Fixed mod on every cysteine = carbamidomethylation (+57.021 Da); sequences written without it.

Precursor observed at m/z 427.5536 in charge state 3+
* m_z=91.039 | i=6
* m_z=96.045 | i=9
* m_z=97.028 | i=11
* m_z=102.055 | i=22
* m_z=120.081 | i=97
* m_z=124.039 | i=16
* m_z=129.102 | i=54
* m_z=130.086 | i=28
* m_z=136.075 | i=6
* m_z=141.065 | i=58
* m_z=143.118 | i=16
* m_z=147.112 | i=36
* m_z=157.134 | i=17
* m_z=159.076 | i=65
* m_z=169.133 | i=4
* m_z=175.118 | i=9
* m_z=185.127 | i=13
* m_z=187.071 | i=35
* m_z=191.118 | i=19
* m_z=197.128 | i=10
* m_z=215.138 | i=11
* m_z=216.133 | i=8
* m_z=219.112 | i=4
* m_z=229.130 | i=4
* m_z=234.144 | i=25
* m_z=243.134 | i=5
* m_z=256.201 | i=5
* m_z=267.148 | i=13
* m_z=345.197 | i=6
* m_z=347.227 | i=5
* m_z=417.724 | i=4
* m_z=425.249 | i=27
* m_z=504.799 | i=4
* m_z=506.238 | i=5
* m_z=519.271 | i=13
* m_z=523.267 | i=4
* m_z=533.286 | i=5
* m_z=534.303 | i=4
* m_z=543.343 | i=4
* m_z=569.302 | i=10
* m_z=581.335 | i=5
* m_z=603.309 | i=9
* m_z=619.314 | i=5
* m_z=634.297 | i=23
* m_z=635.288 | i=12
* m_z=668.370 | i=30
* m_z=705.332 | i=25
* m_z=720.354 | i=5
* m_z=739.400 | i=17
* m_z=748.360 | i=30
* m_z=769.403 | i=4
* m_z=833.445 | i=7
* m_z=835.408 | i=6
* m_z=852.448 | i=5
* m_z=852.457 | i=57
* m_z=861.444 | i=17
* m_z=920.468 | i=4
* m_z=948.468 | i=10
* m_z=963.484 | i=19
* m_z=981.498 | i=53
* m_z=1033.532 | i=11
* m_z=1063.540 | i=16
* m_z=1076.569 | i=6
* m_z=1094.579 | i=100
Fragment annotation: 147.11 is y1 +K | 234.14 is y2 +S | 347.23 is y3 +L | 533.29 is y5 +GE | 267.15 is y5++ | 345.20 is y6++ +R | 852.46 is y7 +Y | 981.50 is y8 +E | 1094.58 is y9 +L | 187.07 is b2 +GE | 748.36 is b6 | 129.10 is y1-H2O | 130.09 is y1-NH3 | 216.13 is y2-H2O | 417.72 is y7-H2O++ | 963.48 is y8-H2O | 1076.57 is y9-H2O | 603.31 is y10-H2O++ | 159.08 is a2 | 215.14 is int. EL-CO | 243.13 is int. EL | 102.06 is Imm-E | 136.08 is Imm-Y
Potential peptides:
  GELEYRGELSK 99%
Mods: none; Formula: C55H89N15O20; Monoisotopic mass: 1279.6408 Da; Precursor error: -1.4 ppm; Matched intensity: 52%; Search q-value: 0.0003; From protein: Acetyl-coenzyme A carboxylase carboxyl transferase subunit beta, chloroplastic (accD, P56765); Position in protein: 13-23; Order not shown by the fragments: G1-E2, G7-E8

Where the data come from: The sample was taken from Arabidopsis thaliana. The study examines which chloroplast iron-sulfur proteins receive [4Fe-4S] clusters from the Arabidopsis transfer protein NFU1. Experimental condition: material: seedlings; time: 14 days; extract: anti-GFP co-immunoprecipitate. The proteins had been digested by trypsin. Instrument | Q Exactive. Processing: isotope clusters collapsed and converted to charge 1; other peaks left as measured.